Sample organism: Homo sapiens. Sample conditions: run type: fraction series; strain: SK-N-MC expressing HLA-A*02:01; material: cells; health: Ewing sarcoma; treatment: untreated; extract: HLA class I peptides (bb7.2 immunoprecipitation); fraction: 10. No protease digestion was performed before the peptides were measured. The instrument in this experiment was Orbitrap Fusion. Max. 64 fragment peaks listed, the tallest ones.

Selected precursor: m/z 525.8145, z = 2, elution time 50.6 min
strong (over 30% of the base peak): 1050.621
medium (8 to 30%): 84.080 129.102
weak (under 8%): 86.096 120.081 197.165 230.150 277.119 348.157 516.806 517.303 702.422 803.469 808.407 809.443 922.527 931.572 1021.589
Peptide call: KLFEALTKT (confidence 90%)
Formula: C49H83N11O14
Theoretical neutral mass: 1049.6121 Da
Error: +2.2 ppm
Intensity explained: 85%
Cleavages seen: 5 of 8
Protein: tRNA pseudouridine(38/39) synthase (PUS3, Q9BZE2)
Location: 92-100
Species: Homo sapiens
Measured neutral mass: 1049.614 Da
Order not shown by the fragments: F3-L6
Annotated peaks: imm K-NH3 = 84.080, imm L/I = 86.096, imm F = 120.081, y2-H2O = 230.150, p-H2O++ = 516.806, p-NH3++ = 517.303, b6 = 702.422, b7 = 803.469, y7 = 809.443, y8 = 922.527, b8 = 931.572, p = 1050.621